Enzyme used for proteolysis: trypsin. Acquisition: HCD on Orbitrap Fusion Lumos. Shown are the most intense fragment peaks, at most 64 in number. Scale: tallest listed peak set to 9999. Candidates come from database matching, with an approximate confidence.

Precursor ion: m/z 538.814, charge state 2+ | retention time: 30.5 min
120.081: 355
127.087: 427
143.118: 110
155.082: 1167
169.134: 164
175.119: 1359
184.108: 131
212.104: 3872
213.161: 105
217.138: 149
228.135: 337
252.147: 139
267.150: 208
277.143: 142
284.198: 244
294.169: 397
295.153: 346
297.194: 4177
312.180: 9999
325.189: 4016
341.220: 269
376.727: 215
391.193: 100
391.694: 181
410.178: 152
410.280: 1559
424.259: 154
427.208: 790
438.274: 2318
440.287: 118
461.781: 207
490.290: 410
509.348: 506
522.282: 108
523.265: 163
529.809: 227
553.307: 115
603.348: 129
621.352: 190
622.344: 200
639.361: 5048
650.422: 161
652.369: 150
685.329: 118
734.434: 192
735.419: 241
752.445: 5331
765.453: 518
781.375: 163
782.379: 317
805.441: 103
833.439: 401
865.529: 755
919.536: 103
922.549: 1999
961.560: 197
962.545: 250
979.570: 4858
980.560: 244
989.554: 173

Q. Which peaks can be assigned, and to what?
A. 175.119 = y1 +R; 312.180 = y2 +H; 427.208 = y3 +D; 639.361 = y5 +VI; 752.445 = y6 +L; 376.727 = y6^2; 865.529 = y7 +L; 922.549 = y8 +G; 461.781 = y8^2; 979.570 = y9 +G; 490.290 = y9^2; 155.082 = b2 +PG; 212.104 = b3 +G; 325.189 = b4 +L; 438.274 = b5 +L; 650.422 = b7 +VI; 765.453 = b8 +D; 294.169 = y2-18; 295.153 = y2-17; 410.178 = y3-17; 522.282 = y4-18; 523.265 = y4-17; 621.352 = y5-18; 734.434 = y6-18; 735.419 = y6-17; 424.259 = y7-18^2; 961.560 = y9-18; 962.545 = y9-17; 127.087 = a2; 184.108 = a3; 297.194 = a4; 410.280 = a5; 529.809 = p-18^2; 213.161 = internal-LV; 228.135 = internal-GGL; 284.198 = internal-GLL; 341.220 = internal-GGLL

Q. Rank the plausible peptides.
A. {"PGGLLVIDHR": "99%"}

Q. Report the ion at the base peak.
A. The m/z 312.180 peak is y2, meaning the last 2 residues (HR), charge 1+.

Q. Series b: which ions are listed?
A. b2, b3, b4, b5, b7 and b8.